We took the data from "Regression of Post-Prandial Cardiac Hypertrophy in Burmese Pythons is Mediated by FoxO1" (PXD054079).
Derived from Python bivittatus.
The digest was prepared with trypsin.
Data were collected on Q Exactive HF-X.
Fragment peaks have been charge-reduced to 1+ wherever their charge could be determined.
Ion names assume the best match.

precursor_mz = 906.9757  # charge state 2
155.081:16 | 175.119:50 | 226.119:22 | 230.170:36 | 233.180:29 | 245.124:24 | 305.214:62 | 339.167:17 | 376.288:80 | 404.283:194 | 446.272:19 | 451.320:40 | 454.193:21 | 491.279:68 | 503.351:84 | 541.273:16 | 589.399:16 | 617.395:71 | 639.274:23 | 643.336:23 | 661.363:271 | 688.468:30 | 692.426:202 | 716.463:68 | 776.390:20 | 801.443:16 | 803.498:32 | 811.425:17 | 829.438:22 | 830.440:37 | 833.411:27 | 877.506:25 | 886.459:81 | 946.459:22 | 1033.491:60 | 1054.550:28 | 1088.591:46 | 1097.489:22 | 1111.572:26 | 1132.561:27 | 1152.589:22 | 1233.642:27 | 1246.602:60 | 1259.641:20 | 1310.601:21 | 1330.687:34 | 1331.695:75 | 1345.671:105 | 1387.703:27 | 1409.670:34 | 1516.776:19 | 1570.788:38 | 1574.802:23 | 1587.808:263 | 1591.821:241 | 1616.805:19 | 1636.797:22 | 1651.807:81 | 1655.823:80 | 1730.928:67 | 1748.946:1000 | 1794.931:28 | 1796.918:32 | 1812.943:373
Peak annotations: p (1812.943), y7 (661.363), b1 (404.283), y14-CH4SO (1345.671), b2 (503.351), a1 (376.288), b3 (617.395), b4 (716.463), whole tag (305.214), y11-CH4SO (1033.491), y13-CH4SO (1246.602), y1 (175.119), b8-CH4SO (1088.591), y14 (1409.670), b5 (803.498), a4 (688.468), y12-CH4SO (1132.561), y2-NH3 (245.124), b8 (1152.589), y10-CH4SO (946.459), y11 (1097.489), y13 (1310.601), y8 (776.390), y4 (446.272), a3 (589.399)
Call: [TMTpro]-VVNVSSM[Oxidation]N[Deamidated]GASALSR
Posterior probability: 99%
Modifications: a TMTpro tag on the N-terminus, oxidation on M7 and deamidation on N8 | Elemental formula: C68[13C]7H130N20[15N]2O27S | Theoretical neutral mass: 1811.9372 Da | Precursor mass error: -0.2 ppm | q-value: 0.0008 | Protein match: carbonyl reductase (NADPH) (LOC103066276, A0A9F2N6T7) | Location: 134-148 | Organism: Python bivittatus | Measured neutral mass: 1811.937 Da | Order not shown by the fragments: S6-M7, G9-S11, A12-S14